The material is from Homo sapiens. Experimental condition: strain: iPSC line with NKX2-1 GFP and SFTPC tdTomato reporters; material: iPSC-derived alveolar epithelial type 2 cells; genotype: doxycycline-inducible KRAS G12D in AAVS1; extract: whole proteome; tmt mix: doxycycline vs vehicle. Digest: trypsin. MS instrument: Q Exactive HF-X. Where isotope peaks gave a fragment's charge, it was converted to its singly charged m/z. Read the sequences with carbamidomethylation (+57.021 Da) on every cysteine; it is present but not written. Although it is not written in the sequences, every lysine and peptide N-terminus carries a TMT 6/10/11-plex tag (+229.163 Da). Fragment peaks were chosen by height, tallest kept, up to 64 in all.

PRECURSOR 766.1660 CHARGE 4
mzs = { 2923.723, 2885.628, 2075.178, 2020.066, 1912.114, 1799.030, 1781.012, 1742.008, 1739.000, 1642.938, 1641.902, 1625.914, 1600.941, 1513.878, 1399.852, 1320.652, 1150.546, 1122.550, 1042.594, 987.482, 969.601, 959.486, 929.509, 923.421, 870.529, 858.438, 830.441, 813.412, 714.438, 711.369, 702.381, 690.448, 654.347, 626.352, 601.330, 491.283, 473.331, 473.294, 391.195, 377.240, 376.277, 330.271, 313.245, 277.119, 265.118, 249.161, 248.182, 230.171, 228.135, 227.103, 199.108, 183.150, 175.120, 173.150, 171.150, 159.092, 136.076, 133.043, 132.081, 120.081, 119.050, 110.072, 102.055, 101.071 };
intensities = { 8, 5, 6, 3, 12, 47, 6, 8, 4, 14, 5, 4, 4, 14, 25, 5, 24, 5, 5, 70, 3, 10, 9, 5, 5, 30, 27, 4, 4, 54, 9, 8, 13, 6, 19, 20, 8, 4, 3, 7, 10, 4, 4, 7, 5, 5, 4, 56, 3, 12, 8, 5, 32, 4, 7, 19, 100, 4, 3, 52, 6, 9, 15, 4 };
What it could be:
1. FNYGFEYLGVQDKLVQTPLTDR, very strong
PTMs: only the fixed ones
Chemical formula: C136[13C]8H219N31[15N]2O40
Theoretical neutral mass: 3060.6326 Da
Intensity explained: 81%
Source protein: Cytoplasmic dynein 1 heavy chain 1 (DYNC1H1, Q14204)
Protein's organism: Homo sapiens
Measured neutral mass: 3060.635 Da
Residues the ladder does not order: Q11-D12, P18-L19, T20-D21
Fragment matches: immonium Q (101.07), immonium E (102.06), immonium F (120.08), immonium Y (136.08), y1 (175.12), int(TP) (199.11), int(VQ) (228.14), whole tag (230.17), int(FE) (277.12), b1 (377.24), y3 (391.20), int(DK) (473.29), b2 (491.28), y5 (601.33), a3 (626.35), b3 (654.35), y6 (702.38), b4 (711.37), int(QDKL) (714.44), y7-NH3 (813.41), y7 (830.44), b5 (858.44), y8 (929.51), a6 (959.49), b6 (987.48), y9 (1042.59), a7 (1122.55), b7 (1150.55), b9 (1320.65), y10 (1399.85), y12-NH3 (1625.91), y12 (1642.94), y13 (1742.01), y14-H2O (1781.01), y14 (1799.03), y15 (1912.11), b13 (2020.07), y16 (2075.18)